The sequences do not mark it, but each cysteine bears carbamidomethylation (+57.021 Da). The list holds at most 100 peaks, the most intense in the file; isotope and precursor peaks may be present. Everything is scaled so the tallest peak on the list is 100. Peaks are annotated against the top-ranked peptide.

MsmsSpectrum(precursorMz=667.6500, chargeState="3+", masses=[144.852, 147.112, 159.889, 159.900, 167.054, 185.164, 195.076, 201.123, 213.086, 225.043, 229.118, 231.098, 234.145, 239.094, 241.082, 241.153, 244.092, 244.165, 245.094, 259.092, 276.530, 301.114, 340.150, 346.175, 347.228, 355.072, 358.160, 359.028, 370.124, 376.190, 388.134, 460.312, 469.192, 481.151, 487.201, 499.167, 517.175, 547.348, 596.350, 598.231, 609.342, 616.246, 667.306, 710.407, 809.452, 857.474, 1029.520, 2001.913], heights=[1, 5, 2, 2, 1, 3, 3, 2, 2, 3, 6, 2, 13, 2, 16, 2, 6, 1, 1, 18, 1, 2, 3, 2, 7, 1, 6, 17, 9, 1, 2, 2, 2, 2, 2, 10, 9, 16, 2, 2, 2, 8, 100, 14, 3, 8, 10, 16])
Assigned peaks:
* 147.112 = y1
* 234.145 = y2
* 347.228 = y3
* 460.312 = y4
* 547.348 = y5
* 710.407 = y6
* 857.474 = y7
* 1029.520 = y9
* 259.092 = b2
* 388.134 = b3
* 517.175 = b4
* 616.246 = b5
* 241.082 = b2-H2O
* 370.124 = b3-H2O
* 499.167 = b4-H2O
* 598.231 = b5-H2O
* 231.098 = a2
* 201.123 = SL internal
* 229.118 = EV internal
* 244.092 = DQ internal
* 301.114 = DQG internal
* 340.150 = EEV-H2O internal
* 358.160 = EEV internal
* 487.201 = EEEV internal
* 245.094 = DQ internal 13C
Suggested sequence: EEEEVLDQGDFYSLLSK 99%
Calculated monoisotopic mass: 1999.9262 Da
Mass error: +1.0 ppm
Share of listed intensity explained: 51%
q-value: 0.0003
Protein: Peptidyl-glycine alpha-amidating monooxygenase (PAM, P19021)
Neutral mass: 1999.928 Da
Order not shown by the fragments: L6-Q8, G9-D10

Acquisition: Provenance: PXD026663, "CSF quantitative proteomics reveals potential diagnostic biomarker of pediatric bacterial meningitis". Material from Homo sapiens was analysed. Sample details: material: cerebrospinal fluid. Cleaved with trypsin. Acquisition instrument: Q Exactive. Where isotope peaks gave a fragment's charge, it was converted to its singly charged m/z.